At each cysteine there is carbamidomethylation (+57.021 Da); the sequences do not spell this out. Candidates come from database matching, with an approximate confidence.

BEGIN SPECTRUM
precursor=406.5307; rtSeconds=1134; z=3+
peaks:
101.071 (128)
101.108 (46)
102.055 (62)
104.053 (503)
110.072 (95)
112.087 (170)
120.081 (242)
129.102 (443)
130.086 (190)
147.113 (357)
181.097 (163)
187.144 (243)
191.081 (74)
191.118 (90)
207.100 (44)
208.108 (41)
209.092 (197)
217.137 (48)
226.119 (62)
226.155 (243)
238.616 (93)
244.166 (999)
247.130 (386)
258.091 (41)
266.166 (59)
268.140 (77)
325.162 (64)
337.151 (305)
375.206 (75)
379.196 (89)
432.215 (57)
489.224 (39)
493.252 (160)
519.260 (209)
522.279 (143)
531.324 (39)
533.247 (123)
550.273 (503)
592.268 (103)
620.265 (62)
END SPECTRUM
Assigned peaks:
m/z 147.113: y1
m/z 244.166: y2
m/z 375.206: y3
m/z 519.260: y5
m/z 432.215: y8++
m/z 129.102: y1-H2O
m/z 130.086: y1-NH3
m/z 226.155: y2-H2O
m/z 209.092: b2-H2O
m/z 337.151: b3-H2O
m/z 493.252: b4-H2O
m/z 247.130: b4-H2O++
m/z 550.273: b5-H2O
m/z 102.055: a1
m/z 226.119: PQ internal
m/z 101.071: Imm-Q
m/z 101.108: Imm-K
m/z 104.053: Imm-M
m/z 112.087: Imm-R-NH3
Peptide: EPQRGMGSMPK
Conf.: 99%
Formula: C49H84N16O16S2
Theoretical neutral mass: 1216.5693 Da
Precursor error: +0.8 ppm
Matched intensity: 72%
Protein match: Coronin-1B (Coro1b, Q9WUM3)

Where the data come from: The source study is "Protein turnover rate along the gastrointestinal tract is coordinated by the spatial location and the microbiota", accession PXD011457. In terms of species, the sample is from Mus musculus. Sample details: fraction: SAX fraction pH 11. Digestion was done with trypsin. Fragmentation = HCD.